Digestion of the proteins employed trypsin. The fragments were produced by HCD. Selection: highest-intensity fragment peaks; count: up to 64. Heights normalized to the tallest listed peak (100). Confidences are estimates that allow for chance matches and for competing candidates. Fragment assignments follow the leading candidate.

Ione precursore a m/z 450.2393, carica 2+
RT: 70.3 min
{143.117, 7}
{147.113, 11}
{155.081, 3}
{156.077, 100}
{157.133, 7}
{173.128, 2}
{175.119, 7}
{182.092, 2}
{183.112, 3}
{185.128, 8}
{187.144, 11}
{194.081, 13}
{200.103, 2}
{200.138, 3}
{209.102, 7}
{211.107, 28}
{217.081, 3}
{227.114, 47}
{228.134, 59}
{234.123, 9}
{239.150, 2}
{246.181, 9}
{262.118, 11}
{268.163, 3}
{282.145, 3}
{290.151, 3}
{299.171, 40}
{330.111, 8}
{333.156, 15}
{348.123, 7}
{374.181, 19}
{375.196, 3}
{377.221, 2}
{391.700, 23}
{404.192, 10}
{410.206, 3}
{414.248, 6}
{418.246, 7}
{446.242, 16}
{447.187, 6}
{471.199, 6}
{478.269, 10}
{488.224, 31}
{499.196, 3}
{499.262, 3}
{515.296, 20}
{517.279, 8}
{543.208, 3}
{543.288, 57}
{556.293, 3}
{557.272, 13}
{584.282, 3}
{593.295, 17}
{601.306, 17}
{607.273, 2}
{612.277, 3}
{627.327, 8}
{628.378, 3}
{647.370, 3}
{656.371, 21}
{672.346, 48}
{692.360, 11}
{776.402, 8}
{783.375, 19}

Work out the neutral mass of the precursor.
A neutral mass of 898.464 Da follows from (m/z − 1.00728) × 2.

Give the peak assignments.
156.08 y1 +H
227.11 y2 +A
374.18 y3 +F
488.22 y4 +N
601.31 y5 +I
672.35 y6 +A
228.13 b2 +VQ
299.17 b3 +A
209.10 y2-H2O
471.20 y4-NH3
584.28 y5-NH3
783.38 y7-NH3
211.11 b2-NH3
282.15 b3-NH3
200.14 a2
157.13 internal AI-CO
185.13 internal AI
200.10 internal QA
234.12 internal NF-CO
262.12 internal NF
333.16 internal NFA
446.24 internal AINF

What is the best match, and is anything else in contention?
VQAINFAH, high, 99%

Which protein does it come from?
Uncharacterized protein (B9G79_12545, A0A1Z3NA33, Bdellovibrio bacteriovorus), residues 198 to 205.

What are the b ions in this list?
b2 and b3.